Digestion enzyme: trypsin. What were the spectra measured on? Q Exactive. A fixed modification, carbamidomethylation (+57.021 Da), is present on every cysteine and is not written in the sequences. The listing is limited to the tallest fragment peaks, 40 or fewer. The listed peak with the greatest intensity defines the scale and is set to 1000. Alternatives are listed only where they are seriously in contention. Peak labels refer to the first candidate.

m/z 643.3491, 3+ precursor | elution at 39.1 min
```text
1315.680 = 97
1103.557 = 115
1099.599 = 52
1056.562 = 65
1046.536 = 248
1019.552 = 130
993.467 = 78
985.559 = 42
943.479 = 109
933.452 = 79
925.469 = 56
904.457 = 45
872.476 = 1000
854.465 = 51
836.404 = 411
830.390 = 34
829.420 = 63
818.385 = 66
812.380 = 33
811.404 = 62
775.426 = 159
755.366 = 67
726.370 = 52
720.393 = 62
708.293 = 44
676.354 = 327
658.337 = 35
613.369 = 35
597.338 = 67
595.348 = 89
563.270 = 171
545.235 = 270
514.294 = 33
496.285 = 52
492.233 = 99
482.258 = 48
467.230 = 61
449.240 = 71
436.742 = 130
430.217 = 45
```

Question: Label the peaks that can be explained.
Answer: 492.233 is y4, 563.270 is y5 +A, 676.354 is y6 +L, 775.426 is y7 +V, 872.476 is y8 +P, 436.742 is y8^2, 985.559 is y9 +L, 1099.599 is y10 +N, 1315.680 is y12 +SE, 514.294 is b5, 943.479 is b9, 1056.562 is b10 +L, 854.465 is y8-18, 595.348 is b6-18, 925.469 is b9-18

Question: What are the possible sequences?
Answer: ILDATVSENLPVLATDEK
Reliability: 99%
Other contenders: nothing close

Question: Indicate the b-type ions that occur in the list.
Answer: b5, b9 and b10.

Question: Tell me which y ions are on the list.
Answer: y4, y5, y6, y7, y8, y9, y10 and y12.

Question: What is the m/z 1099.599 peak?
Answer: For m/z 1099.599, the assignment is y10: the last 10 residues (NLPVLATDEK), charge 1+.

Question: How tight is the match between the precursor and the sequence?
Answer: Theory gives m/z 643.3456; the error is then +5.4 ppm.